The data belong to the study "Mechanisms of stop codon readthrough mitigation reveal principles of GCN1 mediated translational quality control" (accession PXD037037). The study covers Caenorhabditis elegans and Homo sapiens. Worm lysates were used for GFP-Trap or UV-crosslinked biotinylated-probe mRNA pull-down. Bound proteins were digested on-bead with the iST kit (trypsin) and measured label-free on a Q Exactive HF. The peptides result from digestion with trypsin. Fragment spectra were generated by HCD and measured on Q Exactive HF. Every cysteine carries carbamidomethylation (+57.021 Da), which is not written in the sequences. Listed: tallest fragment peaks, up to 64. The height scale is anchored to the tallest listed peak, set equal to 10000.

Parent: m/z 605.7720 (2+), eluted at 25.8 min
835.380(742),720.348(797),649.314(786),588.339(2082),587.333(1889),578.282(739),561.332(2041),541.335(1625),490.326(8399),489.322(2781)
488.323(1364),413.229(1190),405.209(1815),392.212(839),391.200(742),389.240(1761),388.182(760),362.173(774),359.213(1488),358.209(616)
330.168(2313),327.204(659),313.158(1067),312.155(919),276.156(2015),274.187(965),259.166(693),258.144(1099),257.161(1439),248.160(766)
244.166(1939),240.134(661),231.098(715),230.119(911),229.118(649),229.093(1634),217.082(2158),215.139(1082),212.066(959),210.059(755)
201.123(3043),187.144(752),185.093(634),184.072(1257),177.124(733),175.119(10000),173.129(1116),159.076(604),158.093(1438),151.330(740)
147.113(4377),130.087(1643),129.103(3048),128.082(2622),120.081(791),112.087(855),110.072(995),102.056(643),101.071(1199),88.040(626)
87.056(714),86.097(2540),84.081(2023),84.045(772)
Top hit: NNFDAASNETK - good, 90%
Modifications: none | Chemical formula: C49H75N15O21 | Theoretical neutral mass: 1209.5262 Da | Error: +2.7 ppm | Matched intensity: 21% | Backbone bonds with an ion: 7 of 10 | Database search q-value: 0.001 | Protein's organism: Caenorhabditis elegans | Order taken from the database: S7-E9
Fragment annotation: y1 147.113 | y2 248.160 | y5 578.282 | y6 649.314 | y7 720.348 | y8 835.380 | b2 229.093 | y1-H2O 129.103 | y1-NH3 130.087 | b2-NH3 212.066 | a1 87.056 | imm(E-H2O) 84.045 | imm(K-NH3) 84.081 | imm(D) 88.040 | imm(E) 102.056 | imm(F) 120.081